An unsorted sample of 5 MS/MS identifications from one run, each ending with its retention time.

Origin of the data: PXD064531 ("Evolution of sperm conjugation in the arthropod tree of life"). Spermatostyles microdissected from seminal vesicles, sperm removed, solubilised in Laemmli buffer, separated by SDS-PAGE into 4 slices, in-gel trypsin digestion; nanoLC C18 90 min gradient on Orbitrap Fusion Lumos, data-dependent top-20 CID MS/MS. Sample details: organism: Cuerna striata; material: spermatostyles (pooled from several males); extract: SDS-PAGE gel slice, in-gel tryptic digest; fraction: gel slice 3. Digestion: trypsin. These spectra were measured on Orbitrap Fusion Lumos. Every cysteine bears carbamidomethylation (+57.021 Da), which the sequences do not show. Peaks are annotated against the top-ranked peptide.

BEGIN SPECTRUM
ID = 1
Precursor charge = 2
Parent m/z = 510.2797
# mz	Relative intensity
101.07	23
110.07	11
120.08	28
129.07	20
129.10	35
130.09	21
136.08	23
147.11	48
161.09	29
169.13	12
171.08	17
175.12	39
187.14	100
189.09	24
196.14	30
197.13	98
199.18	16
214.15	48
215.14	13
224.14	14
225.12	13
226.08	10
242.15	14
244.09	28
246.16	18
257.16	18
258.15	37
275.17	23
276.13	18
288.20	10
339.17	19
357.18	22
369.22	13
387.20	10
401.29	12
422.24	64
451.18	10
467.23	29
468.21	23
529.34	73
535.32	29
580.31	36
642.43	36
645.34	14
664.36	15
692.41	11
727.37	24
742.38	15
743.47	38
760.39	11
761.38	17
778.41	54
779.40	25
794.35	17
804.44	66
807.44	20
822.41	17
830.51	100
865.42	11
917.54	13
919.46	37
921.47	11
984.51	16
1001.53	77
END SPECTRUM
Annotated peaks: 147.11 -> y1+, 275.17 -> y2+, 422.24 -> y3+, 535.32 -> y4+, 664.36 -> y5+, 778.41 -> y6+, 242.15 -> b2+, 129.10 -> y1-H2O+, 130.09 -> y1-NH3+, 257.16 -> y2-H2O+, 258.15 -> y2-NH3+, 761.38 -> y6-NH3+, 224.14 -> b2-H2O+, 225.12 -> b2-NH3+, 339.17 -> b3-NH3+, 467.23 -> b4-H2O+, 468.21 -> b4-NH3+, 580.31 -> b5-H2O+, 727.37 -> b6-H2O+, 214.15 -> a2+, 357.18 -> int(INE), 120.08 -> immonium F
Peptide matches:
#1 QINEIFQK, 0.99
Retention time: 58.7 min

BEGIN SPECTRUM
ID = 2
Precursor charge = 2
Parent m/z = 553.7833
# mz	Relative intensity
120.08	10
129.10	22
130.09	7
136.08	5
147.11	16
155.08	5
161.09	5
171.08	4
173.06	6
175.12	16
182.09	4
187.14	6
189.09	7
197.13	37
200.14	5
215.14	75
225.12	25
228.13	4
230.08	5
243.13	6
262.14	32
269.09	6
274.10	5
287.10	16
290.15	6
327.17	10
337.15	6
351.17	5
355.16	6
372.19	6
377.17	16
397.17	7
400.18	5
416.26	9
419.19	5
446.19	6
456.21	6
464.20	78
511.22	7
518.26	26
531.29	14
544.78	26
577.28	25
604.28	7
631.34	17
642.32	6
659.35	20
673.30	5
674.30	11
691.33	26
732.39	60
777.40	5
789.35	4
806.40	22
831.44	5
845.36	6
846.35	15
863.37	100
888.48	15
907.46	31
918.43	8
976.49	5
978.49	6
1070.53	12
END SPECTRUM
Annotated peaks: 175.12 -> y1+, 416.26 -> y3+, 531.29 -> y4+, 659.35 -> y5+, 806.40 -> y6+, 907.46 -> y7+, 978.49 -> y8+, 642.32 -> y5-NH3+, 182.09 -> b2-H2O+, 673.30 -> b6-H2O+, 544.78 -> precursor-H2O++, 120.08 -> immonium F
Peptide matches:
#1 QATFQDLQR, 0.99
Probably co-isolated: ELGDNISDDK (2+), giving 147.11 -> y1+, 243.13 -> b2+, 262.14 -> y2+, 377.17 -> y3+, 464.20 -> y4+, 577.28 -> y5+, 691.33 -> y6+, 863.37 -> y8+
Retention time: 50.0 min

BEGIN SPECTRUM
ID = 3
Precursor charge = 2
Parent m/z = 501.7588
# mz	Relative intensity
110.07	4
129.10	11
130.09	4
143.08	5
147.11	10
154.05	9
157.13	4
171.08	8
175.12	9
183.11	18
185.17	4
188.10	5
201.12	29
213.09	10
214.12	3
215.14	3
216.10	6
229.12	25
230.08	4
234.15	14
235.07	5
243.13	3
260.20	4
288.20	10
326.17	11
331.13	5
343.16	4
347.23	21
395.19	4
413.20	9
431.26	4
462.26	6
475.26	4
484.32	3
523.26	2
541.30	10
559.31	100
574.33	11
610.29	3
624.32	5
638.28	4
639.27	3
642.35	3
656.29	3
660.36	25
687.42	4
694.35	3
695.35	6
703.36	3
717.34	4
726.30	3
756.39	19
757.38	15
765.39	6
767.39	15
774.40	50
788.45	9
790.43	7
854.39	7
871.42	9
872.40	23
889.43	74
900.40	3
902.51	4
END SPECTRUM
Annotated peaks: 147.11 -> y1+, 234.15 -> y2+, 347.23 -> y3+, 462.26 -> y4+, 559.31 -> y5+, 660.36 -> y6+, 774.40 -> y7+, 889.43 -> y8+, 229.12 -> b2+, 343.16 -> b3+, 656.29 -> b6+, 129.10 -> y1-H2O+, 130.09 -> y1-NH3+, 541.30 -> y5-H2O+, 642.35 -> y6-H2O+, 756.39 -> y7-H2O+, 757.38 -> y7-NH3+, 871.42 -> y8-H2O+, 872.40 -> y8-NH3+, 638.28 -> b6-H2O+, 639.27 -> b6-NH3+, 201.12 -> a2+, 188.10 -> int(NT-CO), 213.09 -> int(PD), 216.10 -> int(NT), 230.08 -> int(DN), 326.17 -> int(PDL), 331.13 -> int(DNT), 413.20 -> int(PDLS)
Peptide matches:
#1 LDNTPDLSK, 0.99
Retention time: 41.8 min

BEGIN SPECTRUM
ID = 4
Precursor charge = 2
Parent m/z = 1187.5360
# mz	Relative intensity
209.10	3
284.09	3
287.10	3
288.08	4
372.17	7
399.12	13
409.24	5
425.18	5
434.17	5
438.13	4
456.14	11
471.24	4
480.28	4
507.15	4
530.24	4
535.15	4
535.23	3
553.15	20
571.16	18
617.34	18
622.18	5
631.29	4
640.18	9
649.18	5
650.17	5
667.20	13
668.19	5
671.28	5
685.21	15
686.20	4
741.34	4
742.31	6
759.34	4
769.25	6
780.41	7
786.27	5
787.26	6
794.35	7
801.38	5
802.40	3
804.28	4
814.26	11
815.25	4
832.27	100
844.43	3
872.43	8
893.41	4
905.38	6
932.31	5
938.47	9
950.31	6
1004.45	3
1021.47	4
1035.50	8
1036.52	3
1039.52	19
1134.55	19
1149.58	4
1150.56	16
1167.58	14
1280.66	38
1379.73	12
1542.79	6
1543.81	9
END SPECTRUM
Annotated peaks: 409.24 -> y3+, 480.28 -> y4+, 617.34 -> y5+, 780.41 -> y6+, 938.47 -> y8+, 1039.52 -> y9+, 1167.58 -> y10+, 1280.66 -> y11+, 1379.73 -> y12+, 1542.79 -> y13+, 284.09 -> b3+, 399.12 -> b4+, 456.14 -> b5+, 571.16 -> b6+, 685.21 -> b7+, 832.27 -> b8+, 1149.58 -> y10-H2O+, 1150.56 -> y10-NH3+, 438.13 -> b5-H2O+, 553.15 -> b6-H2O+, 667.20 -> b7-H2O+, 814.26 -> b8-H2O+, 815.25 -> b8-NH3+, 804.28 -> a8+, 209.10 -> int(HA), 287.10 -> int(GDN), 288.08 -> int(GDD), 372.17 -> int(YHA), 425.18 -> int(NFY), 434.17 -> int(GDNF), 471.24 -> int(HAYV), 535.23 -> int(YHAY)
Peptide matches:
#1 [Gln->pyro-Glu]-QGDDGDNFYVIQTGTYHAYVK, 0.99
Retention time: 87.8 min

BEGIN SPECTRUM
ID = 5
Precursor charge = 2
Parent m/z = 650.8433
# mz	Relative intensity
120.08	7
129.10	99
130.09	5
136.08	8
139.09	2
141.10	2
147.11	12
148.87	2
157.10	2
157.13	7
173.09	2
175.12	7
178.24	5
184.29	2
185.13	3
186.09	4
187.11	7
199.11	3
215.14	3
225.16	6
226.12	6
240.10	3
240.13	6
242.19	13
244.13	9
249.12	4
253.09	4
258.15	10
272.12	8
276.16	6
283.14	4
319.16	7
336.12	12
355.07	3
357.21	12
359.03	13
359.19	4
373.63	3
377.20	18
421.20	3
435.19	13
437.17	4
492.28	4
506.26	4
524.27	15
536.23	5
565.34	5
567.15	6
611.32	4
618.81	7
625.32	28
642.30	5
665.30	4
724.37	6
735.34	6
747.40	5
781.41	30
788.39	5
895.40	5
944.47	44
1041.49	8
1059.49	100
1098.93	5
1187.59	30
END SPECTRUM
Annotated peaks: 147.11 -> y1+, 276.16 -> y2+, 377.20 -> y3+, 524.27 -> y4+, 625.32 -> y5+, 781.41 -> y7+, 944.47 -> y8+, 1059.49 -> y9+, 1187.59 -> y10+, 242.19 -> b2+, 357.21 -> b3+, 129.10 -> y1-H2O+, 130.09 -> y1-NH3+, 258.15 -> y2-H2O+, 359.19 -> y3-H2O+, 506.26 -> y4-H2O+, 1041.49 -> y9-H2O+, 225.16 -> b2-NH3+, 157.10 -> int(GV), 244.13 -> int(KD), 249.12 -> int(TF), 336.12 -> int(DYG), 435.19 -> int(DYGV), 120.08 -> immonium F, 136.08 -> immonium Y
Peptide matches:
#1 LKDYGVTFTEK, 0.99
Retention time: 58.8 min